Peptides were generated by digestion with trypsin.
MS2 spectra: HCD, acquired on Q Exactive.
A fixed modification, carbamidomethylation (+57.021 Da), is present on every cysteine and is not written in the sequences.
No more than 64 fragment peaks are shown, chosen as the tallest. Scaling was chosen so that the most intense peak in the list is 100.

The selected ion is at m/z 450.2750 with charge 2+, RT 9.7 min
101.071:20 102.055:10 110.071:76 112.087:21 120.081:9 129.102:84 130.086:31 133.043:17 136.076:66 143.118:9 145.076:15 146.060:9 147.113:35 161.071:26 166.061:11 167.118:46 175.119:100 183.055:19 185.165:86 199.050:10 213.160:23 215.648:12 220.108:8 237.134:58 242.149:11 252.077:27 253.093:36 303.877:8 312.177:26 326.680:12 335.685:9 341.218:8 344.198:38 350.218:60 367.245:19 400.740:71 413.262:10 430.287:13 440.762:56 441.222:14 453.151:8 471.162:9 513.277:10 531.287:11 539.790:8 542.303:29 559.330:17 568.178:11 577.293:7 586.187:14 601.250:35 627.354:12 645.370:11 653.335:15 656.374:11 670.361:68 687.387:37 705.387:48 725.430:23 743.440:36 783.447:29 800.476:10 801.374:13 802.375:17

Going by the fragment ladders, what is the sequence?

The precursor at m/z 450.2750, charge 2+, has a neutral mass of 898.535 Da.

The y ladder begins at 19.018 (water plus a proton) and is read from the C-terminus:
y1 175.119: +156.101 = R
y3 430.287: +255.168 = a gap consistent with R + V
y4 559.330: +129.043 = E
y5 687.387: +128.057 = Q
y6 800.476: +113.089 = L/I
Intact peptide (MH+) less the final y ion: 99.07 = V

For the b series, read from the N-terminus and start from a proton (1.007):
b2 213.160: +212.153 = a gap consistent with L/I + V
b3 341.218: +128.058 = Q
b? 725.430: +384.212 = residues left unassigned
Step from the last b ion to MH+ less water: 156.10 = R

What the steps support is VLQE[255.168 Da]R; they leave the rest open. Read L as L or I.

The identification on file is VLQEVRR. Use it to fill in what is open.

Gap 255.168 -> VR (255.170)
Total: 898.535 Da calculated, 898.535 Da from the precursor.

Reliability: 98%
Matched peaks: y1 at 175.119 | y3 at 430.287 | y4 at 559.330 | y5 at 687.387 | y5^2 at 344.198 | y6 at 800.476 | y6^2 at 400.740 | b2 at 213.160 | b3 at 341.218 | b6 at 725.430 | y3-NH3 at 413.262 | y4-NH3 at 542.303 | y5-NH3 at 670.361 | y5-NH3^2 at 335.685 | y6-NH3 at 783.447 | a2 at 185.165 | QEVR internal at 513.277 | immonium Q at 101.071 | immonium E at 102.055 | immonium R-NH3 at 112.087